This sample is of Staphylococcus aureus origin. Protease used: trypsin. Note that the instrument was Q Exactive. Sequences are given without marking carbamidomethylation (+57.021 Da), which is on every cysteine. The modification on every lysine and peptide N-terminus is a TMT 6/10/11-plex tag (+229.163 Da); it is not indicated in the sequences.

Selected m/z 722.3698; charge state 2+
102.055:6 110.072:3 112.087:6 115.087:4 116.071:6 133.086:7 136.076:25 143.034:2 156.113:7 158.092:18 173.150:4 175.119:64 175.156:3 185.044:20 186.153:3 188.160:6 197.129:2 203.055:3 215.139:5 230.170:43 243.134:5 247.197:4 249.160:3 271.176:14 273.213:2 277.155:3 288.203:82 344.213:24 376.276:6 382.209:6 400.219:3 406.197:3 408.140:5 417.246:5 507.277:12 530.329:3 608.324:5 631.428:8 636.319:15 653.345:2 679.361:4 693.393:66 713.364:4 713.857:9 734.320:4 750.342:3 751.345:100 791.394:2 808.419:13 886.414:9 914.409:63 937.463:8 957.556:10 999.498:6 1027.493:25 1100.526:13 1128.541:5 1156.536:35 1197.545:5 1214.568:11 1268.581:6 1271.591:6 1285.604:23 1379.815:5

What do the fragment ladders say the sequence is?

Precursor neutral mass is 1442.725 Da (m/z 722.3698, charge state 2+).

y series, read from the C-terminus, beginning at water plus a proton (19.018):
y1 175.119: +156.101 = R
y2 288.203: +113.084 = L/I
y3 417.246: +129.043 = E
y4 530.329: +113.083 = L/I
y5 693.393: +163.064 = Y
y6 808.419: +115.026 = D
y7 937.463: +129.044 = E
y8 1100.526: +163.063 = Y
The gap from the last y ion to the whole peptide (MH+) is 343.21, which corresponds to N with the terminal +229.16

In the b series, reading runs from the N-terminus and begins at a proton (1.007):
b1 344.213: +343.206 = N with the terminal +229.16
b2 507.277: +163.064 = Y
b3 636.319: +129.042 = E
b4 751.345: +115.026 = D
b5 914.409: +163.064 = Y
b6 1027.493: +113.084 = L/I
b7 1156.536: +129.043 = E
The last b ion falls 269.19 short of MH+ minus water, which corresponds to a mass that would fit L/I + R

The match is NYEDYIELR (calculated mass 1442.724 Da). The ladders do not distinguish L from I.

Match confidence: near certain
Annotated peaks: y1 at 175.119; y2 at 288.203; y3 at 417.246; y4 at 530.329; y5 at 693.393; y6 at 808.419; y7 at 937.463; y8 at 1100.526; b1 at 344.213; b2 at 507.277; b3 at 636.319; b4 at 751.345; b5 at 914.409; b6 at 1027.493; b7 at 1156.536; y1-NH3 at 158.092; y2-NH3 at 271.176; y3-NH3 at 400.219; y6-NH3 at 791.394; b4-NH3 at 734.320; a3 at 608.324; a5 at 886.414; a6 at 999.498; a7 at 1128.541; p-H2O^2 at 713.364; p-NH3^2 at 713.857; int(IE-CO) at 215.139; int(IE) at 243.134; int(YI-CO) at 249.160; int(YI) at 277.155; int(YIE) at 406.197; int(YED) at 408.140; Imm-E at 102.055; Imm-R-NH3 at 112.087; Imm-Y at 136.076; whole tag at 230.170